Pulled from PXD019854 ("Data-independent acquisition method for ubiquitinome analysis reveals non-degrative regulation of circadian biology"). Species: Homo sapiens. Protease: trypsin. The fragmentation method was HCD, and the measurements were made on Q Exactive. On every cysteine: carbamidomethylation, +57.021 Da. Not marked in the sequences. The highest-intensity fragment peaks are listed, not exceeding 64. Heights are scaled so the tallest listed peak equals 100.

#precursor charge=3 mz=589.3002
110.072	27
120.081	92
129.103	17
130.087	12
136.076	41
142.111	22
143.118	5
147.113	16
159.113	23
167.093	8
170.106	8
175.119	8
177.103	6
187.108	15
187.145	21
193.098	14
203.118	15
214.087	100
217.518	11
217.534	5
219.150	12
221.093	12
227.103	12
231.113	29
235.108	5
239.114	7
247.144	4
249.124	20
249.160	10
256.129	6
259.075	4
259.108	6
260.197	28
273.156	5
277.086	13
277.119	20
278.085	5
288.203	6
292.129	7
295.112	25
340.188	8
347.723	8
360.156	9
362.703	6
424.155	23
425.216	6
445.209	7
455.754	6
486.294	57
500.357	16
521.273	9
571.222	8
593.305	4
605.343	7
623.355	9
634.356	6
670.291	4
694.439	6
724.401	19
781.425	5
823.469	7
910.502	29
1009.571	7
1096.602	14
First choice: FM[Oxidation]EFVSVSVTHPELK
ID confidence: 0.99
Modifications: oxidation on M2
Molecular formula: C81H124N18O24S
Theoretical neutral mass: 1764.8757 Da
Precursor error: +1.8 ppm
Intensity explained: 61%
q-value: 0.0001
From protein: Endoplasmic reticulum aminopeptidase 1 (ERAP1, Q9NZ08)
Residues: 381-395
Organism: Homo sapiens
What each peak is:
110.072	immonium H
120.081	immonium F
129.103	y1-18
130.087	y1-17
147.113	y1
159.113	internal VS-28
187.108	internal VS
219.150	internal FV-28
227.103	internal PE
231.113	b2-64
239.114	internal TH
247.144	internal FV
249.124	internal EF-28
259.075	internal M[Oxidation]E-18
259.108	internal EF-18
260.197	y2
277.086	internal M[Oxidation]E
277.119	internal EF
295.112	b2
340.188	internal PEL
360.156	b3-64
362.703	y6^2
424.155	b3
425.216	internal SVTH
455.754	y8^2
486.294	y4
571.222	b4
605.343	y5-18
623.355	y5
670.291	b5
724.401	y6
823.469	y7
910.502	y8
1009.571	y9
1096.602	y10